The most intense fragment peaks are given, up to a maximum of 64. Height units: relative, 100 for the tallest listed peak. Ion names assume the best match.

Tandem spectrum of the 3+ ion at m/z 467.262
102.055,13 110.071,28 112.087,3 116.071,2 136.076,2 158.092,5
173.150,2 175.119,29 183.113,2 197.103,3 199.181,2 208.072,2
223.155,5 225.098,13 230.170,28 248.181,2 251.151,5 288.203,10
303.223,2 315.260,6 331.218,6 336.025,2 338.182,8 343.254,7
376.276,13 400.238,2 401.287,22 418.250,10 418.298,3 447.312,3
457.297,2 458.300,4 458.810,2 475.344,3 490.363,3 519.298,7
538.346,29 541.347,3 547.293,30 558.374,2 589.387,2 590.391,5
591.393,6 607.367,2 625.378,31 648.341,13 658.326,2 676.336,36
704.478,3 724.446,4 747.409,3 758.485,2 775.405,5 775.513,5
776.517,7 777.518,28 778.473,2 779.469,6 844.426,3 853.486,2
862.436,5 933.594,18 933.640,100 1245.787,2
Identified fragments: 676.336 is b4 | 625.378 is y5 | 547.293 is b3 | 175.119 is y1 | 538.346 is y4 | 110.071 is immonium H | 230.170 is whole tag | 401.287 is y3 | 102.055 is immonium E | 648.341 is a4 | 225.098 is int SH | 288.203 is y2 | 418.250 is b2 | 338.182 is int SHI | 519.298 is a3 | 331.218 is b1 | 158.092 is y1-NH3 | 223.155 is int HI-CO | 862.436 is b6 | 775.405 is b5 | 251.151 is int HI | 724.446 is y6 | 197.103 is int SH-CO | 747.409 is a5 | 844.426 is b6-H2O | 112.087 is immonium R-NH3 | 607.367 is y5-H2O | 400.238 is b2-H2O | 658.326 is b4-H2O | 853.486 is y7 | 303.223 is a1
Candidate: [TMT6plex]-TSEEVSHILR (99%)
PTMs: a TMT 6/10/11-plex tag on the N-terminus | Monoisotopic mass: 1398.7670 Da | Share of listed intensity explained: 59% | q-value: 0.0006 | Species: Homo sapiens | Observed mass: 1398.764 Da

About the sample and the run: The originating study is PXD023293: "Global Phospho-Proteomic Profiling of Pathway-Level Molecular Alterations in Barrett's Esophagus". Source organism: Homo sapiens. The sample: material: esophageal biopsy; multiplexed: Barrett's esophagus, paired adjacent normal and non-Barrett's control biopsies. The sample was digested using trypsin. Source instrument: Q Exactive HF-X. These are deconvoluted peaks, so an ion of higher charge, the precursor included, can appear at its 1+ m/z.